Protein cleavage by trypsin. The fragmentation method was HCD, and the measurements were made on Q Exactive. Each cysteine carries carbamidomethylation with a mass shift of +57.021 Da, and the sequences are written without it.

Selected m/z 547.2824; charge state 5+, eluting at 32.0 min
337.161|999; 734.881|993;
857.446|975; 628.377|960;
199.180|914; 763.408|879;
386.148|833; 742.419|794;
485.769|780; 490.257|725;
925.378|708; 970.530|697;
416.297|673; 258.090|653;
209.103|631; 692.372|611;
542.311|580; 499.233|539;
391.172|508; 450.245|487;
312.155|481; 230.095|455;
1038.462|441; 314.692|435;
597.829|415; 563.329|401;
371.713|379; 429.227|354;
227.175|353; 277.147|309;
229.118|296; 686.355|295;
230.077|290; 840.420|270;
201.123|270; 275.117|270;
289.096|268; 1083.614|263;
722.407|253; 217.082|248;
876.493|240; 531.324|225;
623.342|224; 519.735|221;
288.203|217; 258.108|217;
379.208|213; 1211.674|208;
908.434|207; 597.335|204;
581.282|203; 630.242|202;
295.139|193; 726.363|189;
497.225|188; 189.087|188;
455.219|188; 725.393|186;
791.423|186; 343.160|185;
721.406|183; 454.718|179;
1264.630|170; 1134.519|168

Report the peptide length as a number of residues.
Peptide length = 23 residues.

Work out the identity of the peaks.
288.203 → y2 +LR
416.297 → y3 +K
531.324 → y4 +D
628.377 → y5 +P
314.692 → y5^2
742.419 → y6 +N
371.713 → y6^2
857.446 → y7 +D
429.227 → y7^2
970.530 → y8 +I
485.769 → y8^2
1083.614 → y9 +I
542.311 → y9^2
1211.674 → y10 +Q
686.355 → y11^2 +C
734.881 → y12^2 +P
490.257 → y12^3
791.423 → y13^2 +L
209.103 → b2 +AH
337.161 → b3 +Q
581.282 → b5 +PF
925.378 → b8 +DDN
1038.462 → b9 +L
519.735 → b9^2
1264.630 → b11 +LL
725.393 → y6-NH3
840.420 → y7-NH3
597.335 → y10-H2O^2
597.829 → y10-NH3^2
726.363 → y12-NH3^2
1134.519 → b10-NH3
199.180 → internal LL-CO
201.123 → internal ID-CO
227.175 → internal LL
229.118 → internal ID
230.077 → internal DN
230.095 → internal PC-CO
258.090 → internal PC
289.096 → internal CQ
343.160 → internal DNL
386.148 → internal PCQ
499.233 → internal LPCQ

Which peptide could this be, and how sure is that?
AHQPFDDNLLLPCQIIDNPDKLR 99%

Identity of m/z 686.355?
m/z 686.355 is labelled y11^2, which refers to the last 11 residues (CQIIDNPDKLR), charge 2+.

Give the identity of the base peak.
The ion observed at m/z 337.161 is b3. It represents the first 3 residues (AHQ), charge 1+.